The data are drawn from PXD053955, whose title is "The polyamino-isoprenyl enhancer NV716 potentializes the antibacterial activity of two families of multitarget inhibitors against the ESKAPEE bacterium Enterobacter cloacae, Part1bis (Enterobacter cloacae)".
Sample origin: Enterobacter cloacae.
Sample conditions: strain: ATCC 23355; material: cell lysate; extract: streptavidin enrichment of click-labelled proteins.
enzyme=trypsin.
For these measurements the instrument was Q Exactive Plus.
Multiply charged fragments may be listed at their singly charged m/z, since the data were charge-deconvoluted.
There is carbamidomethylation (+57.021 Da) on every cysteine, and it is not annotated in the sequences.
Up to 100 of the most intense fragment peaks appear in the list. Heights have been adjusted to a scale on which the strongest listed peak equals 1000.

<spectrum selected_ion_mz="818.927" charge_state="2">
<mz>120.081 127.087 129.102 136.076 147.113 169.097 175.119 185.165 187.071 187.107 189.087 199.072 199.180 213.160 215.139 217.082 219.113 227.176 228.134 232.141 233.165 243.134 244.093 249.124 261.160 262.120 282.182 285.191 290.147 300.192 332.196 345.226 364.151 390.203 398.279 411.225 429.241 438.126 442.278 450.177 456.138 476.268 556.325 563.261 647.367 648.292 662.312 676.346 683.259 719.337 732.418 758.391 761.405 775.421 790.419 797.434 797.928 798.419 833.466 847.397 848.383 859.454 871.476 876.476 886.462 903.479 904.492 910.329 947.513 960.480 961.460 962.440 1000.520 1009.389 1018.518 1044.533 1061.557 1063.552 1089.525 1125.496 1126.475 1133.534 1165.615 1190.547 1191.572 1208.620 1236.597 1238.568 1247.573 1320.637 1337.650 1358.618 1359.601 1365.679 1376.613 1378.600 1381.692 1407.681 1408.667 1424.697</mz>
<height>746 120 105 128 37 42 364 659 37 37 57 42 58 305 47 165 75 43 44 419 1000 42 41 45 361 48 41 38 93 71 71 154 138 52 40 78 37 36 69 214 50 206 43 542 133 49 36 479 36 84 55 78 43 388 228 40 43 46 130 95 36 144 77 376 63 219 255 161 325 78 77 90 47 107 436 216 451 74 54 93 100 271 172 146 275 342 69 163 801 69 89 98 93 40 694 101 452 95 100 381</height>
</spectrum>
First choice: LVSEFNATQK[+43.0058]MIGR
Estimated confidence: 90%
Elemental formula: C70H117N21O22S; Theoretical neutral mass: 1635.8403 Da; Share of listed intensity explained: 37%; Measured neutral mass: 1635.839 Da; Order not shown by the fragments: L1-V2
Ions assigned:
m/z 175.119: y1
m/z 232.141: y2
m/z 345.226: y3
m/z 476.268: y4
m/z 647.367: y5
m/z 775.421: y6
m/z 876.476: y7
m/z 947.513: y8
m/z 1061.557: y9
m/z 1208.620: y10
m/z 1337.650: y11
m/z 1424.697: y12
m/z 213.160: b2
m/z 300.192: b3
m/z 429.241: b4
m/z 758.391: y6-NH3
m/z 859.454: y7-NH3
m/z 1044.533: y9-NH3
m/z 1320.637: y11-NH3
m/z 1407.681: y12-NH3
m/z 282.182: b3-H2O
m/z 411.225: b4-H2O
m/z 185.165: a2
m/z 364.151: int. SEF
m/z 120.081: immonium F